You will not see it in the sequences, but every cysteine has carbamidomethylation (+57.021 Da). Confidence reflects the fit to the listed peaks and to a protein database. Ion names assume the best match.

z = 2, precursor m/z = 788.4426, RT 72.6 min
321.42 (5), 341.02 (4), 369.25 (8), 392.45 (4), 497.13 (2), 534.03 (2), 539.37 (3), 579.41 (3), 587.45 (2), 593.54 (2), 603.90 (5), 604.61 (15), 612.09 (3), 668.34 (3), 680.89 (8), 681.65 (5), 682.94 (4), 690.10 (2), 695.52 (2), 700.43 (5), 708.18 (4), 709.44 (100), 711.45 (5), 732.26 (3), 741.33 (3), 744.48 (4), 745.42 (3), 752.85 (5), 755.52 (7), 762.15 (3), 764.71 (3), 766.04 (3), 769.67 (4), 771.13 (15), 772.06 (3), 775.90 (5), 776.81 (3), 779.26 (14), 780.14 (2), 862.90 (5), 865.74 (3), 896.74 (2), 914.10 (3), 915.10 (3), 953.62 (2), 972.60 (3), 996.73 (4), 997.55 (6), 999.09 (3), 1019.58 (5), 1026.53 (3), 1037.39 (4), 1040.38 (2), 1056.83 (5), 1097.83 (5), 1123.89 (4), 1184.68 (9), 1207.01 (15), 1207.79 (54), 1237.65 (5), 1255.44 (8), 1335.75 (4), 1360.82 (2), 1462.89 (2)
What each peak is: 321.42 = y3; 392.45 = y4; 539.37 = y5; 668.34 = y6; 997.55 = y9; 1207.79 = y11; 604.61 = y11^2+; 709.44 = y13^2+; 369.25 = b4; 579.41 = b6; 1184.68 = b11; 1019.58 = b10-H2O; 1237.65 = b12-H2O
Match: SAPLPLTVEEFAPAK(+6.02) (confidence 99%)
Molecular formula: C67[13C]6H116N16O22
Calculated mass: 1574.8651 Da
Precursor mass error: +3.5 ppm
Residues whose order the peaks leave open: S1-A2, P3-L4, P5-L6, T7-E9, P13-K15

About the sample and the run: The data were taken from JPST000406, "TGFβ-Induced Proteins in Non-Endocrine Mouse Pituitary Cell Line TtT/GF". Material from Mus musculus was analysed. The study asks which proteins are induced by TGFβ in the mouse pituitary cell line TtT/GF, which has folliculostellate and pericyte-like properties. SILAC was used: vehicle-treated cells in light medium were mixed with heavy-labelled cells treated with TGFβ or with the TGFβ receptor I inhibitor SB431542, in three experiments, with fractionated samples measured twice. enzyme=trypsin. The measurements were made on LTQ Orbitrap. Fragments were measured at unit resolution, so match them within 0.5 m/z.